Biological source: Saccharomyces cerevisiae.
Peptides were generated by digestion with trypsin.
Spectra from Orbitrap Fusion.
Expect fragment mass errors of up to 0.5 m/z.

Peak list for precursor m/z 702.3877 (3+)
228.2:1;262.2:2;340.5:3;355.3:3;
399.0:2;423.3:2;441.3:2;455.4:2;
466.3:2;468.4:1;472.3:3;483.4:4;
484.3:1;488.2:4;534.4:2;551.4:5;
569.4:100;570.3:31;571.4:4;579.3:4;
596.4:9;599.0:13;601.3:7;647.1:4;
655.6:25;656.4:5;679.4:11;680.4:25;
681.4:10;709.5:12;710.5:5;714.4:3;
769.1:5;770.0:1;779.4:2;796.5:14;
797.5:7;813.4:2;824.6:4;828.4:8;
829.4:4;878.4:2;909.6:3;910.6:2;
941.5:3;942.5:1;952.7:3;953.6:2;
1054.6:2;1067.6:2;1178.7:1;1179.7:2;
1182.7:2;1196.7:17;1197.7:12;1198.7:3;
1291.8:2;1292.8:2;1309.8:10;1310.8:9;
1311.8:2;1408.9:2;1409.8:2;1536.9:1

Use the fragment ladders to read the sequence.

The precursor at m/z 702.3877, charge 3+, has a neutral mass of 2104.141 Da.

Reading from the C-terminal end, the y series starts at water plus a proton (19.018):
y2 262.2: +243.2 = tentatively D + K/Q, or E + N, or G + W, or R + S, order unknown
y4 472.3: +210.1 = tentatively L/I + P, order unknown
y5 569.4: +97.1 = P
y7 796.5: +227.1 = tentatively A + R, or K/Q + V, or L/I + N, order unknown
y8 909.6: +113.1 = L/I
Whole peptide (MH+) minus the last y ion: 1195.5 = an unread stretch

b series, read from the N-terminus, beginning at a proton (1.007):
b 355.3: +354.3 = an unread stretch
b 483.4: +128.1 = K/Q
b 596.4: +113.0 = L/I
b 709.5: +113.1 = L/I
b 824.6: +115.1 = D
b 952.7: +128.1 = K/Q
b 1067.6: +114.9 = D
b 1196.7: +129.1 = E
b 1309.8: +113.1 = L/I
b 1408.9: +99.1 = V
b 1536.9: +128.0 = K/Q

Combined: <gap 354.3>(K/Q)LLD(K/Q)DELV(K/Q)P<gap 210.1><gap 243.2>. These steps give only the mass of each gap. Mass does not tell L from I, so L stands for either.

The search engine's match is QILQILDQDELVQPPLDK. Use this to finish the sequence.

Gap 354.3 -> QIL (354.227)
Gap 210.1 -> PL (210.137)
Gap 243.2 -> DK (243.122)
Peptide mass: 2104.142 Da (calculated).

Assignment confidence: 99%
Identified fragments: 262.2 (y2+) | 472.3 (y4+) | 569.4 (y5+) | 796.5 (y7+) | 399.0 (y7++) | 909.6 (y8+) | 355.3 (b3+) | 483.4 (b4+) | 596.4 (b5+) | 709.5 (b6+) | 824.6 (b7+) | 952.7 (b8+) | 1067.6 (b9+) | 1196.7 (b10+) | 599.0 (b10++) | 1309.8 (b11+) | 655.6 (b11++) | 1408.9 (b12+) | 1536.9 (b13+) | 769.1 (b13++) | 551.4 (y5-H2O+) | 679.4 (y6-H2O+) | 680.4 (y6-NH3+) | 579.3 (b5-NH3+) | 484.3 (b4+ isotope) | 570.3 (y5+ isotope) | 681.4 (y6-NH3+ isotope) | 710.5 (b6+ isotope) | 797.5 (y7+ isotope) | 910.6 (y8+ isotope) | 953.6 (b8+ isotope) | 1197.7 (b10+ isotope) | 1310.8 (b11+ isotope) | 1409.8 (b12+ isotope)